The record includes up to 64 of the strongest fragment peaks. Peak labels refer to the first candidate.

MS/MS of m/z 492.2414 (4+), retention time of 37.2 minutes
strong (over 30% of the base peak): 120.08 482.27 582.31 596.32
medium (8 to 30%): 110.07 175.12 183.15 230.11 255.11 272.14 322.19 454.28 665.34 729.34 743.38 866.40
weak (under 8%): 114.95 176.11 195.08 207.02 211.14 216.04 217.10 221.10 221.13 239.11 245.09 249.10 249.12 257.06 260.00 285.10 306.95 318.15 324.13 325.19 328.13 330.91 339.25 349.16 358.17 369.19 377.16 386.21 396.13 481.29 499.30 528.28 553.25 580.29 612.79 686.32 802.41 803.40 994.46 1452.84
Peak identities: y1 +R (175.12) | y2 +F (322.19) | y4 +PY (582.31) | y5 +M(+15.99) (729.34) | y6 +H (866.40) | y7 +Q (994.46) | b2 +DR (272.14) | b3 +P (369.19) | b4 +I (482.27) | b5 +N (596.32) | b6 +F (743.38) | y5-CH4SO (665.34) | y8-NH3++ (553.25) | b2-NH3 (255.11) | a4 (454.28) | internal PI-CO (183.15) | internal PI (211.14) | internal FT-CO (221.13) | internal TQ (230.11) | internal FT (249.12) | internal HM(+15.99) (285.10) | internal PIN (325.19) | internal TQQ (358.17) | internal RPIN (481.29) | imm H (110.07) | imm F (120.08)
Interpretation: DRPINFTQQHM(+15.99)PYFR
Chance of being right: 0.99
Lower-ranked matches: n/a
Mods: oxidation on M11
Share of listed intensity explained: 85%
Bond coverage: 11 of 14
From protein: Sentrin-specific protease 1 (SENP1, Q9P0U3)
Residues: 617-631
Protein's organism: Homo sapiens
Measured neutral mass: 1964.936 Da
Residues whose order the peaks leave open: D1-R2, T7-Q8, P12-Y13

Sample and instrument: Organism(s): Homo sapiens. Digestion: trypsin. Peptides were fragmented with HCD.